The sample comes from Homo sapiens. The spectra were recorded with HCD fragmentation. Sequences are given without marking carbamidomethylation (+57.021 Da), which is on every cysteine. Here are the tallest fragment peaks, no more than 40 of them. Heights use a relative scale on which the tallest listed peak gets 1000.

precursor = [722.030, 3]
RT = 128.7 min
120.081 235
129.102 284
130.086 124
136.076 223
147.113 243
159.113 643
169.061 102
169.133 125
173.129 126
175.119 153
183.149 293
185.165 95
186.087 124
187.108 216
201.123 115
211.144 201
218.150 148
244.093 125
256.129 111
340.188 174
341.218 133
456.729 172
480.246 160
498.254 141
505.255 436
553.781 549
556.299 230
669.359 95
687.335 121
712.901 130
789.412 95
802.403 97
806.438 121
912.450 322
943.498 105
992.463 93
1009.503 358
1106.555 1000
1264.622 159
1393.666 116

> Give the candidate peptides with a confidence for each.
SVSSSLPIEGTPPPQMPHFR
How sure: 0.99

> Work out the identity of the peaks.
y1 175.119, y4 556.299, y5 687.335, y7 912.450, y7^2 456.729, y8 1009.503, y8^2 505.255, y9 1106.555, y9^2 553.781, y11 1264.622, y12 1393.666, y14^2 802.403, b2 187.108, b3-18 256.129, a2 159.113, internal SL-28 173.129, internal LP-28 183.149, internal SL 201.123, internal LP 211.144, internal PIE 340.188, internal PIEGT 498.254, imm F 120.081

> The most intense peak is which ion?
m/z 1106.555 is assigned as y9, that is, the last 9 residues (PPPQMPHFR), charge 1+.